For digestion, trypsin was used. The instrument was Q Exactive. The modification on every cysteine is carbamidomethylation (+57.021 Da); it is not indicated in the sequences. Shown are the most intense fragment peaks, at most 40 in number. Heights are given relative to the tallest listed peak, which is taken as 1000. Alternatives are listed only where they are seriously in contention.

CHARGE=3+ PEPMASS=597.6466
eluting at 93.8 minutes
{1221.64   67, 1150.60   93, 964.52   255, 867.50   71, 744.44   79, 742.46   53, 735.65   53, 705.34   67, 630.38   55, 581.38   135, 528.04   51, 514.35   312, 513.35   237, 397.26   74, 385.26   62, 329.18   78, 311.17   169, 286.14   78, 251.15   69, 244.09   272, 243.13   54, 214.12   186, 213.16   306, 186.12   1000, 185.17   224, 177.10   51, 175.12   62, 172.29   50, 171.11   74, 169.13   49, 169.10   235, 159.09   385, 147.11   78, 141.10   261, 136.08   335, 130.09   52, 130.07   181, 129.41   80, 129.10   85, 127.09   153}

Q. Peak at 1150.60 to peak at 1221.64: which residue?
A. Measured gap 71.04 versus residue mass 71.04: a match to alanine (A).

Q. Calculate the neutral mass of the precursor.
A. M = (m/z − 1.00728) × 3 = 1789.918 Da.

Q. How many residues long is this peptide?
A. It has 16 residues.

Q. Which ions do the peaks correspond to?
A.
* 129.10 = y1-H2O
* 130.09 = y1-NH3
* 136.08 = Y immonium
* 147.11 = y1
* 159.09 = W immonium
* 171.11 = internal VA
* 186.12 = a2
* 214.12 = b2
* 244.09 = internal ADG
* 251.15 = internal HL
* 286.14 = internal VAD
* 397.26 = y3
* 581.38 = y5
* 744.44 = y6
* 964.52 = y8
* 1150.60 = y9
* 1221.64 = y10

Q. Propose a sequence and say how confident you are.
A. NVADGLAWGYYLAHLK
Conf.: almost certain, 99%
Runners-up: none close

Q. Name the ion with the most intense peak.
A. The peak at m/z 186.12 is assigned to a2, which represents the first 2 residues (NV), charge 1+, minus CO.

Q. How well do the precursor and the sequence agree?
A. The theoretical value, m/z 597.6457, yields a relative error of +1.6 ppm.

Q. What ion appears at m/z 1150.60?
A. What appears at m/z 1150.60 is y9, namely the last 9 residues (WGYYLAHLK), charge 1+.

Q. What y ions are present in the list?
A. y1, y3, y5, y6, y8, y9 and y10.